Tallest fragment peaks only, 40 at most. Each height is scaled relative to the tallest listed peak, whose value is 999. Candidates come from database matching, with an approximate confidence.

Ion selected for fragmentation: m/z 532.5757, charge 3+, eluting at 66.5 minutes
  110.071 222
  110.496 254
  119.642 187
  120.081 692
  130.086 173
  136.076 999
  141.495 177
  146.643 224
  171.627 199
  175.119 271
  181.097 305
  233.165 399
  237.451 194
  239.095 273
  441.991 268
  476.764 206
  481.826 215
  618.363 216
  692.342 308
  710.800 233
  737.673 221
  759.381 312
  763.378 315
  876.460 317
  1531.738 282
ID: YC(cam)VC(cam)HLATGDMLR
Confidence in the match: 0.90
Elemental formula: C66H106N20O20S3 | Explained intensity: 33% | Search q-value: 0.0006 | Protein's organism: Sparus aurata | Neutral mass: 1594.705 Da | Residues the ladder does not order: Y1-H5, T8-L12
Peak identities:
  110.071 222 [immonium H]
  110.496 254 [unassigned]
  119.642 187 [unassigned]
  120.081 692 [unassigned]
  130.086 173 [unassigned]
  136.076 999 [immonium Y]
  141.495 177 [unassigned]
  146.643 224 [unassigned]
  171.627 199 [unassigned]
  175.119 271 [y1]
  181.097 305 [unassigned]
  233.165 399 [unassigned]
  237.451 194 [unassigned]
  239.095 273 [unassigned]
  441.991 268 [unassigned]
  476.764 206 [unassigned]
  481.826 215 [unassigned]
  618.363 216 [unassigned]
  692.342 308 [y6]
  710.800 233 [unassigned]
  737.673 221 [unassigned]
  759.381 312 [unassigned]
  763.378 315 [y7]
  876.460 317 [y8]
  1531.738 282 [unassigned]

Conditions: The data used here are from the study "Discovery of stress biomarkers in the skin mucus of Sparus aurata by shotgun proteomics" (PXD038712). Material from Sparus aurata was analysed. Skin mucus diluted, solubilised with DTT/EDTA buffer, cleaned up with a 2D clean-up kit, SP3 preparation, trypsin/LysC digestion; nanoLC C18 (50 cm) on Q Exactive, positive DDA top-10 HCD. Sample details: material: skin mucus; treatment: hypoxia. Enzyme used for proteolysis: trypsin. Recorded on Q Exactive.